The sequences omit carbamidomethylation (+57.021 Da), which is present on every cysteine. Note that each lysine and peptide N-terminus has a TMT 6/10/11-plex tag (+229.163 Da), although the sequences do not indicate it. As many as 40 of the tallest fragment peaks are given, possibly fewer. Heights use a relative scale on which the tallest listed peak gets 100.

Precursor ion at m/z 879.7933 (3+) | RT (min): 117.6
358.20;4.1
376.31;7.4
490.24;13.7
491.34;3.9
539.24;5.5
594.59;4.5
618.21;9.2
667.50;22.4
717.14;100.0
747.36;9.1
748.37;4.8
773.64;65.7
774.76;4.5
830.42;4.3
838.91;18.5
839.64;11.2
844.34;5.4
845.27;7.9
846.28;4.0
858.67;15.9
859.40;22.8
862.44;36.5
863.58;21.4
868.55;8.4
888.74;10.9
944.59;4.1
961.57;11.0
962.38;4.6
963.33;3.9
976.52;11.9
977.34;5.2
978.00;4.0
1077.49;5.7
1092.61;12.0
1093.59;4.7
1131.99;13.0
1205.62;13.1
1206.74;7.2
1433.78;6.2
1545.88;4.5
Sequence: SVVCSDVTQQVLMVDEQNK
Chance of being right: 99%
Alternative assignments: -
PTMs: only the fixed ones
Molecular formula: C105[13C]8H191N27[15N]2O38S2
Monoisotopic mass: 2636.3555 Da
Mass error: +1.0 ppm
Intensity explained: 85%
Cleavages seen: 10 of 18
Protein match: RNA helicase (PAPYR_739, A0ABQ8UYT1)
Protein positions: 517-535
Organism: Paratrimastix pyriformis
Stretches of unproven order: S1-V7, V11-L12
Annotation:
358.20;4.1 [y1-18]
376.31;7.4 [y1]
490.24;13.7 [y2]
491.34;3.9 [y2+i]
539.24;5.5 [b8^2]
594.59;4.5 [?]
618.21;9.2 [y3]
667.50;22.4 [b10^2]
717.14;100.0 [y10^2 or b11^2]
747.36;9.1 [y4]
748.37;4.8 [y4+i]
773.64;65.7 [b12^2]
774.76;4.5 [?]
830.42;4.3 [?]
838.91;18.5 [b13^2]
839.64;11.2 [?]
844.34;5.4 [y5-18]
845.27;7.9 [?]
846.28;4.0 [?]
858.67;15.9 [?]
859.40;22.8 [b6-18]
862.44;36.5 [y5]
863.58;21.4 [y5+i]
868.55;8.4 [?]
888.74;10.9 [b14^2]
944.59;4.1 [y6-17]
961.57;11.0 [y6]
962.38;4.6 [y6+i]
963.33;3.9 [?]
976.52;11.9 [b7]
977.34;5.2 [b7+i]
978.00;4.0 [?]
1077.49;5.7 [b8]
1092.61;12.0 [y7]
1093.59;4.7 [y7+i]
1131.99;13.0 [b18^2]
1205.62;13.1 [y8 or b9]
1206.74;7.2 [?]
1433.78;6.2 [?]
1545.88;4.5 [b12]

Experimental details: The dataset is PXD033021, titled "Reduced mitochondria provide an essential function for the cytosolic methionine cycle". The sample originates from Paratrimastix pyriformis. Experimental condition: material: cells; tmt channels: differential centrifugation subcellular fractions (LOPIT). Digestion enzyme: trypsin. Instrument used: Orbitrap Fusion. Fragmentation used: CID. Fragment masses are of low resolution, good to about 0.5 m/z.